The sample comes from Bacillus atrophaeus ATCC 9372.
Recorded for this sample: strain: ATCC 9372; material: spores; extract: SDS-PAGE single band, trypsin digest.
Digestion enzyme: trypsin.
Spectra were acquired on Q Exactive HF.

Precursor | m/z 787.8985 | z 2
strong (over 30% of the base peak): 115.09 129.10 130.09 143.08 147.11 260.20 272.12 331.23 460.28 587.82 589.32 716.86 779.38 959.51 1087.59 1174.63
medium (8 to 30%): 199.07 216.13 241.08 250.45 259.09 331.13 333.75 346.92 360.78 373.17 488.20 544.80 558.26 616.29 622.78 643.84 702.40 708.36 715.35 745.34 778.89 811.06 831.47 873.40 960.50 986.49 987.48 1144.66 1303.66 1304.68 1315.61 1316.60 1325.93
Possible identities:
1) AAEESKEQIEEALK | very strong
Mods: none
Formula: C66H111N17O27
Calculated monoisotopic mass: 1573.7835 Da
Error: -0.7 ppm
Intensity explained: 80%
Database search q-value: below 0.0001
From protein: Cell division protein FtsZ (ftsZ, A0ABM5LVY4)
Location: 81-94
Observed mass: 1573.782 Da
Fragment annotation:
ion	m/z
y1+	147.11
y2+	260.20
y3+	331.23
y4+	460.28
y5+	589.32
y6+	702.40
y8+	959.51
y9+	1087.59
y10+	1174.63
y10++	587.82
y11+	1303.66
y12++	716.86
b2+	143.08
b3+	272.12
b5+	488.20
b6+	616.29
b7+	745.34
b7++	373.17
b8+	873.40
b9+	986.49
b10++	558.26
b11++	622.78
b12+	1315.61
y1-H2O+	129.10
y1-NH3+	130.09
y11-NH3++	643.84
y12-NH3++	708.36
a2+	115.09
p-H2O++	778.89
p-NH3++	779.38
int(SK)	216.13
int(EE-H2O)	241.08
int(EE)	259.09